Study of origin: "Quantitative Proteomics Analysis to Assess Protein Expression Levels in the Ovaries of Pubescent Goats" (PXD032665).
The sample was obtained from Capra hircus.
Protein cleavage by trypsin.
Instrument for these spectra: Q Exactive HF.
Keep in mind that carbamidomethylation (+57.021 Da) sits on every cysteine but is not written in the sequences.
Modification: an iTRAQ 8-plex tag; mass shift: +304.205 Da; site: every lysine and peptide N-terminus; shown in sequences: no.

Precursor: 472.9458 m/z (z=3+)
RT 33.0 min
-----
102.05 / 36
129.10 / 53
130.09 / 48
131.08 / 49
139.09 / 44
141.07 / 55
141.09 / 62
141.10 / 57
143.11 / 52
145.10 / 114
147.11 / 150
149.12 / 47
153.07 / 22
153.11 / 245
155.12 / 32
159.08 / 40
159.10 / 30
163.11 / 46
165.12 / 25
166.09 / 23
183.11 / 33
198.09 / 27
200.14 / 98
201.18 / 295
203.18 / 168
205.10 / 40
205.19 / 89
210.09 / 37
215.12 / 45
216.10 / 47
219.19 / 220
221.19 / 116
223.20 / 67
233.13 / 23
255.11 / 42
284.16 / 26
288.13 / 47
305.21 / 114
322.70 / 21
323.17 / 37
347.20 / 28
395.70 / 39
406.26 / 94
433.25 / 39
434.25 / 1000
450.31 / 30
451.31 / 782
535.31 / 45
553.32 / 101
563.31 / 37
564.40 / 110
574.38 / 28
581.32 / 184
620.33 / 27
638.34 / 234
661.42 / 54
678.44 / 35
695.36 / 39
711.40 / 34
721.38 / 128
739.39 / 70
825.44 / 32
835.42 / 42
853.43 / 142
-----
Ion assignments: [(102.05, "E immonium"), (131.08, "int(GT-CO)"), (141.07, "int(GT-H2O)"), (159.08, "int(GT)"), (198.09, "int(TN-H2O)"), (205.10, "int(FG)"), (216.10, "int(TN)"), (305.21, "intact tag"), (406.26, "a1"), (434.25, "b1"), (451.31, "y1"), (553.32, "a2"), (563.31, "b2-H2O"), (564.40, "y2"), (581.32, "b2"), (620.33, "b3-H2O"), (638.34, "b3"), (661.42, "y3-NH3"), (678.44, "y3"), (711.40, "a4"), (721.38, "b4-H2O"), (739.39, "b4"), (825.44, "a5"), (835.42, "b5-H2O"), (853.43, "b5")]
Possible peptides: {"EFGTNIK": "99%"}
Molecular formula: C50[13C]14H105N15[15N]2O18
Theoretical neutral mass: 1415.8234 Da
Intensity explained: 57%
Bond coverage: 6 of 6
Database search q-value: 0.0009
Measured neutral mass: 1415.816 Da